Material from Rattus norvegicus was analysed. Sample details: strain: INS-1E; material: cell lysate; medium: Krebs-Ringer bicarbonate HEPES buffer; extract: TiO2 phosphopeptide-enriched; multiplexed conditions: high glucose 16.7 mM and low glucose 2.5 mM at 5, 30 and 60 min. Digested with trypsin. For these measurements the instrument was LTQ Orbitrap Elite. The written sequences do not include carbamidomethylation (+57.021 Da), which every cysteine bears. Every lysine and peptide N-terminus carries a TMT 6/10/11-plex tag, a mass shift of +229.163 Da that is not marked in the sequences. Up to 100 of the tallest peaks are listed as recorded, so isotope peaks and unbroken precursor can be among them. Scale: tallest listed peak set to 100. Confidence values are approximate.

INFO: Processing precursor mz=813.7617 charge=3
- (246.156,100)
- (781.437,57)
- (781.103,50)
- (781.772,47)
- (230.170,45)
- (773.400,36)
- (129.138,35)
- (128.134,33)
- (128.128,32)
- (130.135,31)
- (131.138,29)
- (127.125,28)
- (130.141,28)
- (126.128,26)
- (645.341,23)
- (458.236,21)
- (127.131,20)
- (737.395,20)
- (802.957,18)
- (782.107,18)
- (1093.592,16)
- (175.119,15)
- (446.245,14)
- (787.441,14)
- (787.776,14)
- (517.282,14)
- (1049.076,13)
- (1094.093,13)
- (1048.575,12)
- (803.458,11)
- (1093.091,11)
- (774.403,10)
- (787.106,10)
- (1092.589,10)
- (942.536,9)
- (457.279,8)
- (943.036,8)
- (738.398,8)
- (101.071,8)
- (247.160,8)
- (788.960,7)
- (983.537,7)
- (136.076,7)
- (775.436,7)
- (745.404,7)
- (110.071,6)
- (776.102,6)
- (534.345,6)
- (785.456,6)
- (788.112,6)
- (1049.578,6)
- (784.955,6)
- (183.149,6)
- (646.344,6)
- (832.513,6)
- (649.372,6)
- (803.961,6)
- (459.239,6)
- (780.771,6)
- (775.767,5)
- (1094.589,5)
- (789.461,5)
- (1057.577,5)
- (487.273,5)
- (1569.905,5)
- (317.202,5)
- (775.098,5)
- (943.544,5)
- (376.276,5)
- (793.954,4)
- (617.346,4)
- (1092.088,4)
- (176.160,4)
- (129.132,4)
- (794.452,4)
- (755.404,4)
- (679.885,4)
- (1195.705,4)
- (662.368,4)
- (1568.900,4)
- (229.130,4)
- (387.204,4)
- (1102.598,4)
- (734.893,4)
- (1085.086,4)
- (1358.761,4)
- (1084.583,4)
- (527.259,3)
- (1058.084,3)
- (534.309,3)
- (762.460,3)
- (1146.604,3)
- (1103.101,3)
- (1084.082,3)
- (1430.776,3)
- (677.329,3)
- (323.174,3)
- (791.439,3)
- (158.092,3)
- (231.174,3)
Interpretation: SEAQQPIYTKPLS[Phospho]PDAR
P(correct): 0.99
Calculated mass: 2438.2612 Da; Explained intensity: 79%; Bond coverage: 11 of 16
Explained peaks:
175.119: y1
246.156: y2
458.236: y4
317.202: b1
446.245: b2
517.282: b3
645.341: b4
773.400: b5
983.537: b7
1146.604: b8
802.957: b10++
158.092: y1-NH3
229.130: y2-NH3
527.259: y5-H3PO4
737.395: y7-H3PO4
1195.705: y9-H3PO4
1358.761: y10-H3PO4
679.885: y10-H3PO4++
1568.900: y12-H3PO4
784.955: y12-H3PO4++
793.954: b10-H2O++
942.536: b13-H3PO4++
1048.575: b15-H3PO4++
617.346: a4
745.404: a5
781.103: precursor-H3PO4+++
832.513: internal-PIYTK
101.071: immonium Q
136.076: immonium Y
230.170: whole tag
126.128: reporter ion
127.125: reporter ion
127.131: reporter ion
128.128: reporter ion
128.134: reporter ion
129.132: reporter ion
129.138: reporter ion
130.135: reporter ion
130.141: reporter ion
131.138: reporter ion
231.174: whole tag isotope
247.160: y2 isotope
459.239: y4 isotope
646.344: b4 isotope
738.398: y7-H3PO4 isotope
774.403: b5 isotope
781.437: precursor-H3PO4+++ isotope
781.772: precursor-H3PO4+++ 2nd isotope
782.107: precursor-H3PO4+++ 3rd isotope
785.456: y12-H3PO4++ isotope
794.452: b10-H2O++ isotope
803.458: b10++ isotope
803.961: b10++ 2nd isotope
943.036: b13-H3PO4++ isotope
943.544: b13-H3PO4++ 2nd isotope
1049.076: b15-H3PO4++ isotope
1049.578: b15-H3PO4++ 2nd isotope
1569.905: y12-H3PO4 isotope